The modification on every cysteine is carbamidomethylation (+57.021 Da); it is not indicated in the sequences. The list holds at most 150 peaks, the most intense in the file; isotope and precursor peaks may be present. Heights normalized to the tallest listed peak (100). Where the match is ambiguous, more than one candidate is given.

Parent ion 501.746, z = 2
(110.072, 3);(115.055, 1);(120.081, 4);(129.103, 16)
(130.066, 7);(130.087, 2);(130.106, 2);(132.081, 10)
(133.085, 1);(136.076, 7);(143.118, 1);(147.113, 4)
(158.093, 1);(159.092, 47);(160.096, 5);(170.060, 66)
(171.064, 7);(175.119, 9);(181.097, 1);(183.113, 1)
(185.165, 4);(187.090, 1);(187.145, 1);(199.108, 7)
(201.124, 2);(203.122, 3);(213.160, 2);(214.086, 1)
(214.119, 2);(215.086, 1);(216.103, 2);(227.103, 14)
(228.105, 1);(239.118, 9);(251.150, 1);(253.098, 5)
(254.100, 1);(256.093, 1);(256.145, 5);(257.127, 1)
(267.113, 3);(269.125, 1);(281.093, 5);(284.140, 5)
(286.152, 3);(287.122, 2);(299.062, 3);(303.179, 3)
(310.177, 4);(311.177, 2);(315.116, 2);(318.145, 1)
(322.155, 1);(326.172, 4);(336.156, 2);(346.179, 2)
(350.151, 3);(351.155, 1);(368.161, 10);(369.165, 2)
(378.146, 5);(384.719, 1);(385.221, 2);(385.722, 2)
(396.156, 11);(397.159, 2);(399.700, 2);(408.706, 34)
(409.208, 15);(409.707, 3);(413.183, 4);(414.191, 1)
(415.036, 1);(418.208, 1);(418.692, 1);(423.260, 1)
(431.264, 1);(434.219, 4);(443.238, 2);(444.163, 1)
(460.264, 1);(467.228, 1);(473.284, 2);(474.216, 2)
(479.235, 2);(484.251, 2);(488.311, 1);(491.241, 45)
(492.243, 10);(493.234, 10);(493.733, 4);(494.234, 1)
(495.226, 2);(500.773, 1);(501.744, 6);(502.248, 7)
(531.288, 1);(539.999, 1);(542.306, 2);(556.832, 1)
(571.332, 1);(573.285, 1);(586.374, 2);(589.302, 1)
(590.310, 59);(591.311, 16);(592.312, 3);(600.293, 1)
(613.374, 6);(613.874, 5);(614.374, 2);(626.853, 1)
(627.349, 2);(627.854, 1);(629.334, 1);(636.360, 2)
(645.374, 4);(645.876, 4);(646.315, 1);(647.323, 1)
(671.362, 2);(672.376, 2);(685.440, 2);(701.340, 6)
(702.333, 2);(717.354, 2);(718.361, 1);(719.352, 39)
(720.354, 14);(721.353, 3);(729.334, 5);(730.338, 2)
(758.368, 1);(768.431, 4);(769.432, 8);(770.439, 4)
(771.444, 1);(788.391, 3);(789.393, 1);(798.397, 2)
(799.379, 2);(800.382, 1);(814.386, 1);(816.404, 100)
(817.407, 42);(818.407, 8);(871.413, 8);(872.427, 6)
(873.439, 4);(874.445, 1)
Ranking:
1. WPEVGMQR, 99%
Modifications: none
Elemental formula: C44H67N13O12S
Theoretical neutral mass: 1001.4753 Da
Share of listed intensity explained: 59%
Bond coverage: 7 of 7
Protein's organism: Homo sapiens
Fragment assignments: y1-17 (158.093) | imm W (159.092) | imm W 13C (160.096) | y1 (175.119) | internal PE-28 (199.108) | internal PE (227.103) | internal PE 13C (228.105) | a2 (256.145) | b2 (284.140) | y2-17 (286.152) | y2 (303.179) | internal PEV (326.172) | y7-18^2 (399.700) | y7^2 (408.706) | y7^2 13C (409.208) | y7^2 13C2 (409.707) | b3 (413.183) | y3 (434.219) | y4-17 (474.216) | y4 (491.241) | y4 13C (492.243) | precursor-17^2 (493.234) | precursor-17^2 13C (493.733) | precursor-17^2 13C2 (494.234) | precursor^2 (501.744) | y5-17 (573.285) | y5 (590.310) | y5 13C (591.311) | y5 13C2 (592.312) | y6-18 (701.340) | y6 (719.352) | y6 13C (720.354) | y6 13C2 (721.353) | y7-18 (798.397) | y7-17 (799.379) | y7-17 13C (800.382) | y7 (816.404) | y7 13C (817.407) | y7 13C2 (818.407)

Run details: Source species: Homo sapiens. Spectra were acquired by HCD fragmentation.